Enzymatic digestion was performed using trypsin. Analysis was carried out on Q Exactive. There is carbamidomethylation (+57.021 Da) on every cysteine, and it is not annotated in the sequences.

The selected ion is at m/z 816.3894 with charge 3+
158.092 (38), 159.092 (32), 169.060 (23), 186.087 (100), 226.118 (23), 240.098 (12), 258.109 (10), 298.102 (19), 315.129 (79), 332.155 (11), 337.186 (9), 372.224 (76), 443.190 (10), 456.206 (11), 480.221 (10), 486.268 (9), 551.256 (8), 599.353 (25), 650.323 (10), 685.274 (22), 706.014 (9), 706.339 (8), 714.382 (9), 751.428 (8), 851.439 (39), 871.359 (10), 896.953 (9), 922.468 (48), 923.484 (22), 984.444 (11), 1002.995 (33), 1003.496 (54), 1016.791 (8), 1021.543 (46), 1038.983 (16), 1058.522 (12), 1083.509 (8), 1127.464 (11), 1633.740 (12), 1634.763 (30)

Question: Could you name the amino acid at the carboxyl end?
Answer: Lysine (K).

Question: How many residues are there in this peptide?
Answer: It has 21 residues.

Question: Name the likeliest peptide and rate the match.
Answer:
- NAEQPDDKNDWIVAHDLNPQK, probability 0.99

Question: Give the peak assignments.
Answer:
158.092 → a(2)+
159.092 → W immonium
169.060 → b(2)-NH3+
186.087 → b(2)+
226.118 → internal QP
240.098 → internal EQ-H2O
258.109 → internal EQ
298.102 → b(3)-NH3+
315.129 → b(3)+
372.224 → y(3)+
443.190 → b(4)+
480.221 → internal HDLN
486.268 → y(4)+
599.353 → y(5)+
714.382 → y(6)+
851.439 → y(7)+
896.953 → y(15)++
922.468 → y(8)+
1002.995 → y(17)++
1003.496 → y(17)++ M+1
1021.543 → y(9)+
1127.464 → b(10)+

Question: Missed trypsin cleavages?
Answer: 1; cleavage was missed after K8.

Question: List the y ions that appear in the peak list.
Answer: y3, y4, y5, y6, y7, y8, y9, y15 and y17.

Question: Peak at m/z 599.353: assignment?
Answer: mz=599.353; ion=y(5)+; description=the last 5 residues (LNPQK), charge 1+